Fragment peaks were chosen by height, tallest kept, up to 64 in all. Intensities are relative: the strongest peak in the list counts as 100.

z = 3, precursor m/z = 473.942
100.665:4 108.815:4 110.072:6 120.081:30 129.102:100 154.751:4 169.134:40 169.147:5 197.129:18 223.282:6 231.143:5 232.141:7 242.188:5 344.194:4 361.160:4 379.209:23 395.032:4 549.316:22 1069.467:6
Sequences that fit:
#1 IKPVFANTGLFGR | 90%
PTMs: none
Bonds covered: 4 of 12
Taxon: Nitrososphaera viennensis
Order not shown by the fragments: I1-K2, P3-T8, G9-L10, G12-R13
Assignments:
120.081,immonium F
232.141,y2
242.188,b2
379.209,y3
549.316,y5

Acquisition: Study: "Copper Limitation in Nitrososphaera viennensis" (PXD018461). Organism: Nitrososphaera viennensis EN76. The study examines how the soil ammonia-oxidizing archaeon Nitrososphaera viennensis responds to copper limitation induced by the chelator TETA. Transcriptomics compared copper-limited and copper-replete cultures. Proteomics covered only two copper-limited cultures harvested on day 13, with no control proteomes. The sample: strain: EN76; material: cells; treatment: copper limitation (TETA chelator); time: 13 days; extract: TRIzol protein extract. The proteins had been digested by trypsin. Data acquired on Q Exactive Plus. Fragment peaks have been charge-reduced to 1+ wherever their charge could be determined.